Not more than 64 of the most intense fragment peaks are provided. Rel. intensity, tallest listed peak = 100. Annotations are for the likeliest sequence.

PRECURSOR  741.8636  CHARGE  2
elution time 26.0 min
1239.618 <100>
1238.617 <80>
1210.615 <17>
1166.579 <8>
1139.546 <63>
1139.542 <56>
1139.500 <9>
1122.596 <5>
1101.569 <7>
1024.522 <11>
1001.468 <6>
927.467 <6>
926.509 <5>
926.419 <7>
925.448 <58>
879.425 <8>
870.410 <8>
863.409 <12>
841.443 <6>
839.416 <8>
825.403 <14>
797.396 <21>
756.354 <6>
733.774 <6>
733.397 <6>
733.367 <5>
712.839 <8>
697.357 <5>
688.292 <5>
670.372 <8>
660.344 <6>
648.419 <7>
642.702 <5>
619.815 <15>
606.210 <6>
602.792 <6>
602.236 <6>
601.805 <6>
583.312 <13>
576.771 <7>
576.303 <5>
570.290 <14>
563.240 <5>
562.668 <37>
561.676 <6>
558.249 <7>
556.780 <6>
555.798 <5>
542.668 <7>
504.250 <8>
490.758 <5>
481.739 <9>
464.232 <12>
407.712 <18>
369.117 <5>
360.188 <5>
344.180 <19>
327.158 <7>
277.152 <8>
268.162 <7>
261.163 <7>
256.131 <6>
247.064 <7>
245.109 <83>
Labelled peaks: 245.11 = y2 +PE | 344.18 = y3 +V | 660.34 = y13^2 | 277.15 = b2 +YI | 797.40 = b8 | 925.45 = b9 +Q | 1024.52 = b10 +V | 1139.55 = b11 +D | 1238.62 = b12 +V | 619.82 = b12^2 | 504.25 = b10-NH3^2 | 1210.62 = a12 | 256.13 = int(PAS) | 1239.62 = b12+i
Proposed peptide: YIHPASGAQVDVPE, 99%
Elemental formula: C66H99N17O22
Theoretical neutral mass: 1481.7151 Da
Share of listed intensity explained: 53%
Bonds covered: 7 of 13

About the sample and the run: Sampled organism(s): Caulobacter vibrioides NA1000. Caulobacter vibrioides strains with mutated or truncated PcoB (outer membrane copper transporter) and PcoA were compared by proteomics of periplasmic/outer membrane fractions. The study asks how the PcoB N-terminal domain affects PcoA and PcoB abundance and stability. Sample details: strain: NA1000; medium: PYE. The digest was prepared with trypsin. MS instrument: timsTOF Pro.